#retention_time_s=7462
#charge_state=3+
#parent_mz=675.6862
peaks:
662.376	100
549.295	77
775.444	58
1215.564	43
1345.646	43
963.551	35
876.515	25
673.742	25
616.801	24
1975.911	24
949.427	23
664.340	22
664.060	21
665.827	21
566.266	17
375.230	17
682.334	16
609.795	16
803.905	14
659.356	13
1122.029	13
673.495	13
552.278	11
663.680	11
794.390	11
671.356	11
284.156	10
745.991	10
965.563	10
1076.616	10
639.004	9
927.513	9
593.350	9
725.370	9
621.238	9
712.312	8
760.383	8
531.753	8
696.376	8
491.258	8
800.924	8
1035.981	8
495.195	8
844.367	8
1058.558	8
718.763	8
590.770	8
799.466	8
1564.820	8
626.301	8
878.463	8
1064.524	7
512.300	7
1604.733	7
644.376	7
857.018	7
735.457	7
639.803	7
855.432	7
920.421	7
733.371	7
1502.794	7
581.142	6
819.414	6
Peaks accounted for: 375.230 (y3+ +LSR), 549.295 (y5+ +SS), 662.376 (y6+ +L), 775.444 (y7+ +L), 876.515 (y8+ +T), 963.551 (y9+ +S), 1076.616 (y10+ +L), 949.427 (b8+), 531.753 (b9++ +L), 682.334 (b12++ +STL), 644.376 (y6-H2O+), 566.266 (b10-H2O++), 616.801 (b11-H2O++), 1345.646 (b12-H2O+)
What it could be:
- M[Oxidation]KQELSSELSTLLSSLSR | 0.90
Chemical formula: C84H149N23O32S
Bonds covered: 7 of 17
From protein: Nucleoporin NUP188 (NUP188, Q5SRE5)
Residues: 1683-1700
Species: Homo sapiens

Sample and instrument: In terms of species, the sample is from Homo sapiens. Experimental condition: material: esophageal biopsy. The peptides come from proteins digested with trypsin. Acquired on timsTOF Pro 2.